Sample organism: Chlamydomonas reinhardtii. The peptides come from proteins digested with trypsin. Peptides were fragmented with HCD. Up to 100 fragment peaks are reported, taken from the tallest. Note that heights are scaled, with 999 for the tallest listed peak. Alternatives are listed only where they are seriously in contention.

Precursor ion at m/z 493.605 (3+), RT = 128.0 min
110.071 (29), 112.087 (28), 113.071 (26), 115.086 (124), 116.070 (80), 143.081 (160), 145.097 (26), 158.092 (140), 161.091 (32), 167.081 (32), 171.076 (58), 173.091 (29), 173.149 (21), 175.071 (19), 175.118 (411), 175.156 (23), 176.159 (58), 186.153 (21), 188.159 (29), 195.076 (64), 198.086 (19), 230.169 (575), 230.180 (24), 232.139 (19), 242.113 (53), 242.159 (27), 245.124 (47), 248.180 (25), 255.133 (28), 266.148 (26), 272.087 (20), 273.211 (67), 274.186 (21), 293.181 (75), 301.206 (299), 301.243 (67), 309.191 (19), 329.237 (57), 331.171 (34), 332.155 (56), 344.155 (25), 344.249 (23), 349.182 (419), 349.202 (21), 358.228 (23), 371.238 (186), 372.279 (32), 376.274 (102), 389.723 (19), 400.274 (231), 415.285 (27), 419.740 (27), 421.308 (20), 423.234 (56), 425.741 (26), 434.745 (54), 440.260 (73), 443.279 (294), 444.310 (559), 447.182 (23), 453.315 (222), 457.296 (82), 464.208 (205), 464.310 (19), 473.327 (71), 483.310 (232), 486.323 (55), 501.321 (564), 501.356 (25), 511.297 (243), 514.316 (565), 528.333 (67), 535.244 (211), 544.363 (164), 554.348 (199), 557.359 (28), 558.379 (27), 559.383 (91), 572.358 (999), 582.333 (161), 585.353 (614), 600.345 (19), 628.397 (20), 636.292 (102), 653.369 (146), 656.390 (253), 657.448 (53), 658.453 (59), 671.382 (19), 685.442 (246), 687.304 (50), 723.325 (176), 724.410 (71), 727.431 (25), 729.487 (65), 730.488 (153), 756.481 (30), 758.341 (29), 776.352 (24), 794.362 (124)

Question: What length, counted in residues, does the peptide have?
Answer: Its length is 13 residues.

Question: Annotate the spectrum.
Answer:
y1 175.118
y3 349.182
y4 464.208
y5 535.244
y6 636.292
y7 723.325
y8 794.362
b1 301.206
b2 400.274
b3 501.321
b4 572.358
b5 685.442
b6 756.481
y1-NH3 158.092
y2-NH3 245.124
y3-H2O 331.171
y3-NH3 332.155
y4-NH3 447.182
y8-H2O 776.352
b3-H2O 483.310
b4-H2O 554.348
a1 273.211
a2 372.279
a3 473.327
a4 544.363
a5 657.448
int. TA-CO 145.097
int. TA 173.091
int. SS 175.071
immonium R-NH3 112.087
whole tag 230.169

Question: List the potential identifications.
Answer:
1. [TMT6plex]-AVTAIASTADSSR, 99%

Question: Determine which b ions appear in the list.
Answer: b1, b2, b3, b4, b5 and b6.

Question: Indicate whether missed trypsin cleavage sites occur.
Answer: No missed sites.